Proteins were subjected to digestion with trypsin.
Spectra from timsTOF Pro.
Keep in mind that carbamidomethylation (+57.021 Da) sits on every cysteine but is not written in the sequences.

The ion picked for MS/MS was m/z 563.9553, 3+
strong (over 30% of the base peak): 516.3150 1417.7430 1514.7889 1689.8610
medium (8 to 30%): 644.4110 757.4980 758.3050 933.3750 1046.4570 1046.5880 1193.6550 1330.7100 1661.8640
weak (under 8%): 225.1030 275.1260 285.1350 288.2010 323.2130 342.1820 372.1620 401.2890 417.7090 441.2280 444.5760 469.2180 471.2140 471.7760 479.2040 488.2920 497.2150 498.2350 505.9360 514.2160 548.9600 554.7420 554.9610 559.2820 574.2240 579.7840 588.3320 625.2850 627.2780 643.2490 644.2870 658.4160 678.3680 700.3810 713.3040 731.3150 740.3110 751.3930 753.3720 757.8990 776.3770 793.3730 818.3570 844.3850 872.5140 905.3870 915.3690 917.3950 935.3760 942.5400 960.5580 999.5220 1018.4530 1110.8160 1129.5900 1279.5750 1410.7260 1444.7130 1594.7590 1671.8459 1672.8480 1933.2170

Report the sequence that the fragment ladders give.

Taking the precursor at m/z 563.9553 with its charge of 3+, we get a neutral mass of 1688.844 Da.

The y-ion series, read from the C-terminus, with a start of 19.018 (water plus a proton):
y2 288.2010: +269.1832 = possibly L/I + R
y3 401.2890: +113.0880 = L/I
y4 516.3150: +115.0260 = D
y5 644.4110: +128.0960 = K
y6 757.4980: +113.0870 = L/I
y7 872.5140: +115.0160 = D
y9 1046.5880: +174.0740 = maybe S + S
y10 1193.6550: +147.0670 = F
y11 1330.7100: +137.0550 = H
y12 1417.7430: +87.0330 = S
y13 1514.7889: +97.0459 = P
Gap between the last y ion and the whole peptide (MH+): 175.06 = F with the terminal +27.99

The b-ion series, read from the N-terminus, with a start of 1.007 (one proton):
b 497.2150: +496.2077 = a gap that this step does not resolve
b 644.2870: +147.0720 = F
b 731.3150: +87.0280 = S
b 818.3570: +87.0420 = S
b 933.3750: +115.0180 = D
b 1046.4570: +113.0820 = L/I

Combined: [+27.9949]-FPSHFSSDLKDL[gap 269.1832]. These steps give only the mass of each gap. L is written for L/I.

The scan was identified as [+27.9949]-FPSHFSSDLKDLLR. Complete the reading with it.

269.1832 Da is LR, whose residues add up to 269.185.
Total: 1688.852 Da calculated, 1688.844 Da from the precursor.

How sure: fairly confident
What each peak is: 1689.8610 = precursor, 1514.7889 = y13, 516.3150 = y4, 1417.7430 = y12, 1330.7100 = y11, 644.4110 = y5, 1193.6550 = y10, 757.4980 = y6, 933.3750 = b8, 1046.5880 = y9, 1046.4570 = b9, 497.2150 = b4, 644.2870 = b5, 401.2890 = y3, 700.3810 = y12-H2O++, 872.5140 = y7, 731.3150 = b6, 479.2040 = b4-H2O, 469.2180 = a4, 915.3690 = b8-H2O, 818.3570 = b7, 757.8990 = y13++, 588.3320 = y10-H2O++, 285.1350 = HF internal, 942.5400 = y8-NH3, 288.2010 = y2, 713.3040 = b6-H2O